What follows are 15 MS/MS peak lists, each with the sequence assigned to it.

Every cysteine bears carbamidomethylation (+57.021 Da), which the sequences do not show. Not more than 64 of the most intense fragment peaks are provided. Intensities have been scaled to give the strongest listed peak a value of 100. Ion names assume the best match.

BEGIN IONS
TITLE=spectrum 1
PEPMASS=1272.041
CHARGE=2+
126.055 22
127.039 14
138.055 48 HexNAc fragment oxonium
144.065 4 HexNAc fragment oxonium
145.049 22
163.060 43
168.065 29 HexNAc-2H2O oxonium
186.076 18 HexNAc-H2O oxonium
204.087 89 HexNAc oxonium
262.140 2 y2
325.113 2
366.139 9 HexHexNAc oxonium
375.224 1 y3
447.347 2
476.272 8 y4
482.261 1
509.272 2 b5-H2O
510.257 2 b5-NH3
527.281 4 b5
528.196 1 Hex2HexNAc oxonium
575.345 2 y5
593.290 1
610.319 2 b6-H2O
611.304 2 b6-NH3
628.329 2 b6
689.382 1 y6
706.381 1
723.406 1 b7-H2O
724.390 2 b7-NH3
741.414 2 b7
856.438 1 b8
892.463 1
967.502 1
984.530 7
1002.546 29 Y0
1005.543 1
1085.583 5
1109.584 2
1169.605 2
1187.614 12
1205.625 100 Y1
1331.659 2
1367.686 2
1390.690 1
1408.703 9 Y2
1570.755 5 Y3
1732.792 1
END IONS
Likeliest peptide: EALN[Glycan:HexNAc2Hex7]VTLDK, fairly high, 90%
Matched intensity: 72%
Bonds covered: 6 of 8

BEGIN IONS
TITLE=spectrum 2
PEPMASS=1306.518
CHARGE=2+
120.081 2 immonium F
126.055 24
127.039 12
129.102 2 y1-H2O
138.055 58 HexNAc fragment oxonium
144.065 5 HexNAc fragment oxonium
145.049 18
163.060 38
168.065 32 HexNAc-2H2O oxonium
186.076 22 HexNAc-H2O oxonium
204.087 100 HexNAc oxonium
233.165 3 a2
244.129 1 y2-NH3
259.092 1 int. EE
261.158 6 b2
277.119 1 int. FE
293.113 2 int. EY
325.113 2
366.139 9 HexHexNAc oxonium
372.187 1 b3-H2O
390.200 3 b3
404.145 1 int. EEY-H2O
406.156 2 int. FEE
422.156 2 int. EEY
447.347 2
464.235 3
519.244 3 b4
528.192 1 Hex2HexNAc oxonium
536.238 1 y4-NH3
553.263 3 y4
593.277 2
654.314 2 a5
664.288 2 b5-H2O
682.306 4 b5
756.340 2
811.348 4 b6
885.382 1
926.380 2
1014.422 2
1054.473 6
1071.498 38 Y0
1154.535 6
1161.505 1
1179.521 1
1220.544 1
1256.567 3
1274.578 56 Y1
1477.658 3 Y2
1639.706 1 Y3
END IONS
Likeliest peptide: LFEEYEN[Glycan:HexNAc2Hex7]K, fairly high, 90%
Matched intensity: 74%
Bonds covered: 5 of 7

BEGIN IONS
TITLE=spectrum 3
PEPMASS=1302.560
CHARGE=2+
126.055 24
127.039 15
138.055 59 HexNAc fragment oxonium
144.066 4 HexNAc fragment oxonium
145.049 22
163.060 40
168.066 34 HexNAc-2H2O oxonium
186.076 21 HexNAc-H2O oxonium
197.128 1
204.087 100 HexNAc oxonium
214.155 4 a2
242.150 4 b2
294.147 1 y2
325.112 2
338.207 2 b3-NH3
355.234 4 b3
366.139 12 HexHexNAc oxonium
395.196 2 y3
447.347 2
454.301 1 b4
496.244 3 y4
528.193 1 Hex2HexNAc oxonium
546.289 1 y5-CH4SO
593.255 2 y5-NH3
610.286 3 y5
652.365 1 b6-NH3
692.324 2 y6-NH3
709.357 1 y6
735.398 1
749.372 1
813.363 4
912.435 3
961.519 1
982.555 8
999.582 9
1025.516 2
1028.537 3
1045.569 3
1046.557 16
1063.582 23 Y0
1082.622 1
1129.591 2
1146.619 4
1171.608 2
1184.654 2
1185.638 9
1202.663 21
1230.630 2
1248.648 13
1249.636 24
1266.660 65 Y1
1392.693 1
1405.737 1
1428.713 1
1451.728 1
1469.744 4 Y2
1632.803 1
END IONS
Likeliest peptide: QLLVN[Glycan:HexNAc2Hex7]TTM[Oxidation]K, fairly high, 90%
Matched intensity: 59%
Bonds covered: 6 of 8

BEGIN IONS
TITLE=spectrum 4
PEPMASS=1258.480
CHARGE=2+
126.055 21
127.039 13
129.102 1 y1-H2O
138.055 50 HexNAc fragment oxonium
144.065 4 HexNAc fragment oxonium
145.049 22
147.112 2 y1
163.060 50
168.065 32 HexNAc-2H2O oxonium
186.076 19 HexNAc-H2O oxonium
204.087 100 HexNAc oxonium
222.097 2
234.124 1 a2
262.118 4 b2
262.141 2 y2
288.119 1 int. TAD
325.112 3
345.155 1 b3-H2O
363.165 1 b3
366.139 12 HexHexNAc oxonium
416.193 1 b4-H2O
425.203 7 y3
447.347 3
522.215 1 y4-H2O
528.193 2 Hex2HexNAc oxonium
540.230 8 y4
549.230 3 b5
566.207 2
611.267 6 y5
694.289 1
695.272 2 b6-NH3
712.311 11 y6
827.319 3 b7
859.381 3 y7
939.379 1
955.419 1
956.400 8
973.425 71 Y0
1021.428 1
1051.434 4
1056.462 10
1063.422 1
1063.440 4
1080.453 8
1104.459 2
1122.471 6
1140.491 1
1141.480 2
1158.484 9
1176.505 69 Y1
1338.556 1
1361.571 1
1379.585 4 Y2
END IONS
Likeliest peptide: N[Glycan:HexNAc2Hex7]FTADYDK with an M+2 precursor, fairly high, 90%
Matched intensity: 71%
Bonds covered: 7 of 7

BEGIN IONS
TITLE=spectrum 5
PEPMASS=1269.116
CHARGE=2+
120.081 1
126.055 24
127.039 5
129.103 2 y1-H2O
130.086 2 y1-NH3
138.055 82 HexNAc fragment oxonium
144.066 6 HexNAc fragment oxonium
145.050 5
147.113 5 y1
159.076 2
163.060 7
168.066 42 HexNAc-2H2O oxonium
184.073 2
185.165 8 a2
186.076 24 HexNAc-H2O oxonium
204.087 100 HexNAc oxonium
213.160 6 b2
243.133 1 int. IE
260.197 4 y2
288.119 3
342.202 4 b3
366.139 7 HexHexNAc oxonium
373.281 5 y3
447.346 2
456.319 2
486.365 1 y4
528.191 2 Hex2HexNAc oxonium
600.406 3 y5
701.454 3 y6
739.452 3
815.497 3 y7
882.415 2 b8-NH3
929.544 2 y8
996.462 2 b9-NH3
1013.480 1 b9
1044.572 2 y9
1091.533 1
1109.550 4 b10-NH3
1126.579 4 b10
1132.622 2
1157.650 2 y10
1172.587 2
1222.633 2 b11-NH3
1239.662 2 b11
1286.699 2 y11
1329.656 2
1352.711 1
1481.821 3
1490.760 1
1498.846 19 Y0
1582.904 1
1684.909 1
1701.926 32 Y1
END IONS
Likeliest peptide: VIELDNNTNILLK, glycosylated (about 1038 Da of glycan, composition uncertain), fairly high, 90%

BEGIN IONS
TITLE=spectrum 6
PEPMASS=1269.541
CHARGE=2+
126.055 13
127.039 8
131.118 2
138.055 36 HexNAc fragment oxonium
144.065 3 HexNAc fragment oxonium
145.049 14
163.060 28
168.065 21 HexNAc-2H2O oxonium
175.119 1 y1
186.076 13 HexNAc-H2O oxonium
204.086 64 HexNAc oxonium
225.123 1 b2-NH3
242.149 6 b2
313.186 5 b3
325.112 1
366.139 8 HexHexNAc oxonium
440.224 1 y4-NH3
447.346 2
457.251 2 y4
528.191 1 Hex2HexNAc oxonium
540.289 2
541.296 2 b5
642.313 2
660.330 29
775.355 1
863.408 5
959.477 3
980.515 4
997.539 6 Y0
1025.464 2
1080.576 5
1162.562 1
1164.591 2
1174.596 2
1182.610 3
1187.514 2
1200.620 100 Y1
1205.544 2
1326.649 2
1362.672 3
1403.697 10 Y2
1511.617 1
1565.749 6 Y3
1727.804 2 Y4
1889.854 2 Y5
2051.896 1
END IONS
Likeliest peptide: LQALDPAN[Glycan:HexNAc2Hex7]R, fairly high, 90%
Matched intensity: 67%
Bonds covered: 4 of 8

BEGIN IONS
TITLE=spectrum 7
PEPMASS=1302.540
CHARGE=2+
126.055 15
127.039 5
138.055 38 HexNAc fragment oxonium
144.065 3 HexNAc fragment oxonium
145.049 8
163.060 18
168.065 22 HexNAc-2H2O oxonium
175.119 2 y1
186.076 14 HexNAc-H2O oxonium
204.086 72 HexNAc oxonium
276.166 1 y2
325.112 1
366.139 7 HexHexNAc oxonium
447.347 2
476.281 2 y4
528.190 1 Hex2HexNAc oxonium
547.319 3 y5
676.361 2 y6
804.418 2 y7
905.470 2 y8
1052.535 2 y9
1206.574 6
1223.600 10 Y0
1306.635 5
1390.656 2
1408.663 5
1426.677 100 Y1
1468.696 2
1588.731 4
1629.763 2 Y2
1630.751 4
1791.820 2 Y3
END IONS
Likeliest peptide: GN[Glycan:HexNAc2Hex6]FTQEASLTR with an M+2 precursor, fairly high, 90%
Matched intensity: 79%
Bonds covered: 8 of 10

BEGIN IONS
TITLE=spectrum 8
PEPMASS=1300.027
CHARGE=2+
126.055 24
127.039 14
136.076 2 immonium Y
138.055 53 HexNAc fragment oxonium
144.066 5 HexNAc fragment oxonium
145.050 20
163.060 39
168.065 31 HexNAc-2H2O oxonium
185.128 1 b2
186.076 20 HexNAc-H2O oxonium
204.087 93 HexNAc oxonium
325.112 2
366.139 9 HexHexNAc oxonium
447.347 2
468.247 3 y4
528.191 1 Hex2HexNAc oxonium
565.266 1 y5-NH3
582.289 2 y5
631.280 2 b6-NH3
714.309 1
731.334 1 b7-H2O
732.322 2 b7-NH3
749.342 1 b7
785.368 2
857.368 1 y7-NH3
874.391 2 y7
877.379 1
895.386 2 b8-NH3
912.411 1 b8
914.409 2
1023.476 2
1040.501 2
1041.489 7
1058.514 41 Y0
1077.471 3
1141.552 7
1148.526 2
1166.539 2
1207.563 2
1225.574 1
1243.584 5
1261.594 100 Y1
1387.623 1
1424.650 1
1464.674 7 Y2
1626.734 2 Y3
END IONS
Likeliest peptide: LAYEN[Glycan:HexNAc2Hex7]GTYK, fairly high, 90%
Matched intensity: 73%
Bonds covered: 5 of 8

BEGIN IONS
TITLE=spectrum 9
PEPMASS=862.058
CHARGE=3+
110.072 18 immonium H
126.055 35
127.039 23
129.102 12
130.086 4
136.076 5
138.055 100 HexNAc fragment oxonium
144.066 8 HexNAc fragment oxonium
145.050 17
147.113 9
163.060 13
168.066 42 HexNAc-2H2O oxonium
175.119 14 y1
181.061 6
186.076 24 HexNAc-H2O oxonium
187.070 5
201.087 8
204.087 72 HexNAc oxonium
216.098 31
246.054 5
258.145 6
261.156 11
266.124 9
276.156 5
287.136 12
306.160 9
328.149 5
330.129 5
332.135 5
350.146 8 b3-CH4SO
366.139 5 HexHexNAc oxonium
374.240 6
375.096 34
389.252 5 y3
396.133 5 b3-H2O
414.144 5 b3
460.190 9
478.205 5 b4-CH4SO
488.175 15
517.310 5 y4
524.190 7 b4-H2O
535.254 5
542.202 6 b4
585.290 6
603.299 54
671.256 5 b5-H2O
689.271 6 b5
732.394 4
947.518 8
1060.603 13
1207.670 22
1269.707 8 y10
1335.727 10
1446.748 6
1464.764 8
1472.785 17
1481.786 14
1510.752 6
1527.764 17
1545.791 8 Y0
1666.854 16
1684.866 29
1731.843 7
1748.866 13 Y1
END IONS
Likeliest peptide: EM[Oxidation]HQFLINQTLR, glycosylated (about 1038 Da of glycan, composition uncertain), fairly high, 90%

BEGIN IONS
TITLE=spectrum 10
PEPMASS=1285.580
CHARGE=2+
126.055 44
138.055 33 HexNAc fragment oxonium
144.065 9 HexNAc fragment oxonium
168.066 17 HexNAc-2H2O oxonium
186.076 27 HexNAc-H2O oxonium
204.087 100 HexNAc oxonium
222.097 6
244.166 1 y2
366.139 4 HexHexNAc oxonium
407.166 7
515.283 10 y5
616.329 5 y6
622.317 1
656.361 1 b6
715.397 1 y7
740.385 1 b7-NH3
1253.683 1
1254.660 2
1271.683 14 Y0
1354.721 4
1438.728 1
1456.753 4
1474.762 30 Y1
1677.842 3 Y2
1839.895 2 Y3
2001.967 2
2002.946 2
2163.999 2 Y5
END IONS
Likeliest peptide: EISLN[Glycan:HexNAc4Hex3]VTPSSPK, fairly high, 90%
Matched intensity: 78%
Bonds covered: 4 of 11

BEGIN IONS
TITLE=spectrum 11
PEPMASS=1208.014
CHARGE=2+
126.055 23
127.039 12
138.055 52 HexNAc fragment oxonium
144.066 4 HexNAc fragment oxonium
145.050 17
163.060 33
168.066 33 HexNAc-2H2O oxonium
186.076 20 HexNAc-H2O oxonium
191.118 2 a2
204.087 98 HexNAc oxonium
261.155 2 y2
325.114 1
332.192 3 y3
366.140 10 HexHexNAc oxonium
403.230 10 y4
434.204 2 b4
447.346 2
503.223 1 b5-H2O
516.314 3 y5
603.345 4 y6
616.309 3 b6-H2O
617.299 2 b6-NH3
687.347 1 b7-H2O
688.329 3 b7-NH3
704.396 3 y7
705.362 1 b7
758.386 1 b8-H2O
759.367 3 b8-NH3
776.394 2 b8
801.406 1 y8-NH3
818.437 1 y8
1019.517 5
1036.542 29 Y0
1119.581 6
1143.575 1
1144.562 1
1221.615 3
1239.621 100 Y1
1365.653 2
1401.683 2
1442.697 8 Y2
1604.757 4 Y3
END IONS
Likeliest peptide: AFN[Glycan:HexNAc2Hex6]TSIAANK, fairly high, 90%
Matched intensity: 79%
Bonds covered: 7 of 9

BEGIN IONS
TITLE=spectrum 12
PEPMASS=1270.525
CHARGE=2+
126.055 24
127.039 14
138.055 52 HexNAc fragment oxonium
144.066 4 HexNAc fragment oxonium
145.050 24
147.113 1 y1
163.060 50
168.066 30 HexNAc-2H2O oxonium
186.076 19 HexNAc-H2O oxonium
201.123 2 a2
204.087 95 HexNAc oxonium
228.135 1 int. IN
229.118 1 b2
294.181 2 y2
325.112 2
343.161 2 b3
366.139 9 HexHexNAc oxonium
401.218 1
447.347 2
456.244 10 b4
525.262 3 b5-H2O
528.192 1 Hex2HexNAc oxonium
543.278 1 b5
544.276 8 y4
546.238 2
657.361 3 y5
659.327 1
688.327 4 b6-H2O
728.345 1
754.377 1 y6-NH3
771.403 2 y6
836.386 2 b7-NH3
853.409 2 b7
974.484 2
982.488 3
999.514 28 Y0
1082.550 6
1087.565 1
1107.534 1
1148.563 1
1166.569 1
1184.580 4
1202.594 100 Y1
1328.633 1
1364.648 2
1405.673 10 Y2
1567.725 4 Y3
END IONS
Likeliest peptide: DIN[Glycan:HexNAc2Hex7]LSYFK, fairly high, 90%
Matched intensity: 73%
Bonds covered: 6 of 7

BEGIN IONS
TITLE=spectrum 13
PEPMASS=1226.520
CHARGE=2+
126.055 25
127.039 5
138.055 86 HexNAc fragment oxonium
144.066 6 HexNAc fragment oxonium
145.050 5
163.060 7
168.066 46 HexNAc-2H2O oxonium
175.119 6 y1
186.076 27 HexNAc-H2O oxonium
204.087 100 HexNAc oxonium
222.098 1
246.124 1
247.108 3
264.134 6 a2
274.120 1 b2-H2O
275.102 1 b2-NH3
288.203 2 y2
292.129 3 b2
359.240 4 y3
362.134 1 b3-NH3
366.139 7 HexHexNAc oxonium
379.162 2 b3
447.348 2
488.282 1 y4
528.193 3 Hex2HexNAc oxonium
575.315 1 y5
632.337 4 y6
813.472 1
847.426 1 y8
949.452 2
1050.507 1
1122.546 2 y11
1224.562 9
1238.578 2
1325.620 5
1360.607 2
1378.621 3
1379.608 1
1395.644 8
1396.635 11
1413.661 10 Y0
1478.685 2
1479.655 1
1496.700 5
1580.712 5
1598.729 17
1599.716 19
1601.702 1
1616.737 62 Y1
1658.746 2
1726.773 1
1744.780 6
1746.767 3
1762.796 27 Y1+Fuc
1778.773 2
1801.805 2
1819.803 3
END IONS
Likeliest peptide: QYSSTTN[Glycan:HexNAc2Hex3Fuc1]GSEALR, fairly high, 90%
Matched intensity: 71%
Bonds covered: 9 of 12

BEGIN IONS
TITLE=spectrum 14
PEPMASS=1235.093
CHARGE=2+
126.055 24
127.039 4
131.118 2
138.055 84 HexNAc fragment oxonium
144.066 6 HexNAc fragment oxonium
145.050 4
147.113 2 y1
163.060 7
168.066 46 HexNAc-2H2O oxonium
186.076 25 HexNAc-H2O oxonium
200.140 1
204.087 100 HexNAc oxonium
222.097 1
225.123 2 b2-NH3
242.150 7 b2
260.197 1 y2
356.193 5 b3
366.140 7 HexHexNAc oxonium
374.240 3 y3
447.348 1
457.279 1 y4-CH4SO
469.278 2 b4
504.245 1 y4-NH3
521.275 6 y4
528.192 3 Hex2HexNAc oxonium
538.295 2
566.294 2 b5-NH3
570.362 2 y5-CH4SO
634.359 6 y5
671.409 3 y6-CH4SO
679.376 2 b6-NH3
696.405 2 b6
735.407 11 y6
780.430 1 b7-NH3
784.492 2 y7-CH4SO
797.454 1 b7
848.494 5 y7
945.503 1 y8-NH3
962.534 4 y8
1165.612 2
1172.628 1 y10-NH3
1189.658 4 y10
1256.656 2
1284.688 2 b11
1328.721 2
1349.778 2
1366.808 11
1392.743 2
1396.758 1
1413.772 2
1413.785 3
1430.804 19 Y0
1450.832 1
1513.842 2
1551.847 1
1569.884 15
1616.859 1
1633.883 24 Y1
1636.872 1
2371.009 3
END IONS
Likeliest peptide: LQNLNLTLM[Oxidation]NLK, glycosylated (about 1038 Da of glycan, composition uncertain), fairly high, 90%

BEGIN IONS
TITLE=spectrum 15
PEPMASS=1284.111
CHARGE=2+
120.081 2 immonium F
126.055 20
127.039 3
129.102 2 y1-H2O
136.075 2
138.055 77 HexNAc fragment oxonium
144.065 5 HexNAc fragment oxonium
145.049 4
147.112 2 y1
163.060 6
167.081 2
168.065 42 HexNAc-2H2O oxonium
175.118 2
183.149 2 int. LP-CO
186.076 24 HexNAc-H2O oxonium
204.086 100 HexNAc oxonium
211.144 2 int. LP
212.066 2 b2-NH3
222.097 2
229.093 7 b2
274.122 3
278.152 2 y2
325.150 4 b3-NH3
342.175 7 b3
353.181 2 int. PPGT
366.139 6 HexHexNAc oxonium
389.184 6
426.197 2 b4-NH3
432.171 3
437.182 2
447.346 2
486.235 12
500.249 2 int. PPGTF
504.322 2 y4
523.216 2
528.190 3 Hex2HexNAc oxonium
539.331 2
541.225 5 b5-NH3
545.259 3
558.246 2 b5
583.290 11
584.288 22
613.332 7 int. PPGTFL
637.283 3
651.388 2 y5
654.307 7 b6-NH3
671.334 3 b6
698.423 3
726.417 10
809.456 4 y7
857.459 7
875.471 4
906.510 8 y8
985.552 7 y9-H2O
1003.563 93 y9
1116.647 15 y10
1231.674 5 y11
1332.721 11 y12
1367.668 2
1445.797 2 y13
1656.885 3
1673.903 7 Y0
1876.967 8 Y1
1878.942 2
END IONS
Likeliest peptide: NN[Glycan:HexNAc2Hex3]ITDLPPGTFLLMK with an M+1 precursor, fairly high, 90%
Matched intensity: 78%
Bonds covered: 11 of 14

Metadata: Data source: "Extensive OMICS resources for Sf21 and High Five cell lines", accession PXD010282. Species listed for the study: Spodoptera frugiperda and Trichoplusia ni. Protease: trypsin. Fragment m/z values are singly charged equivalents where a charge could be assigned, and as recorded otherwise.